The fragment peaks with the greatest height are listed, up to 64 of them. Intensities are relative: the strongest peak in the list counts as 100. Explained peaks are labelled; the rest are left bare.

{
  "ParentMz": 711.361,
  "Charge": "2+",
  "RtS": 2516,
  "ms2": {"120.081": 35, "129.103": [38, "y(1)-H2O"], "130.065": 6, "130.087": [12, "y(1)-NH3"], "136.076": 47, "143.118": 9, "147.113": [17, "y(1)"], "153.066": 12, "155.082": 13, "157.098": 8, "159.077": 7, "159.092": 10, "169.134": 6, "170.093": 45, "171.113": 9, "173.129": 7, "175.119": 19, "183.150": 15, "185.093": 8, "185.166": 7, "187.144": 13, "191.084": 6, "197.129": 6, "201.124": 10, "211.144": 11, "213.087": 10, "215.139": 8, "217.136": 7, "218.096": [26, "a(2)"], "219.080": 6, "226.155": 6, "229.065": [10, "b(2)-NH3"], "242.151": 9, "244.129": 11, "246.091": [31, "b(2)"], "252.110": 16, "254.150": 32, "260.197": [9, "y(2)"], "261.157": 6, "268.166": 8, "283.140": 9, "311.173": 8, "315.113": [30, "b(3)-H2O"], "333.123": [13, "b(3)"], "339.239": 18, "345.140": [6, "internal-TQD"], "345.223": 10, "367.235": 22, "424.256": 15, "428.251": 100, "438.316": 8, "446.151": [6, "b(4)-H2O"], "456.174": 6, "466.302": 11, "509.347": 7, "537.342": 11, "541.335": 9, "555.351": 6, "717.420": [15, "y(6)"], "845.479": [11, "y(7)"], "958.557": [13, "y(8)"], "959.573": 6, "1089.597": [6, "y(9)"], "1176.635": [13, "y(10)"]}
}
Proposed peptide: NMSMLQTQDIIK 0.99
PTMs: none | Monoisotopic mass: 1420.7054 Da | Share of listed intensity explained: 28% | Backbone bonds with an ion: 7 of 11 | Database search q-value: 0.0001 | Order not fixed by the main ion series: N1-M2, T7-I10

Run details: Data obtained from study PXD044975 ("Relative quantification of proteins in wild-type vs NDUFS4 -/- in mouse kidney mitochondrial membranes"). Sampled organism(s): Mus musculus. Sample conditions: material: kidney mitochondrial membranes; genotype: Ndufs4 knockout (-/-); health: Leigh syndrome model; time: age 4-5 weeks. Peptides were generated by digestion with trypsin. MS instrument: Q Exactive HF | fragmentation: HCD.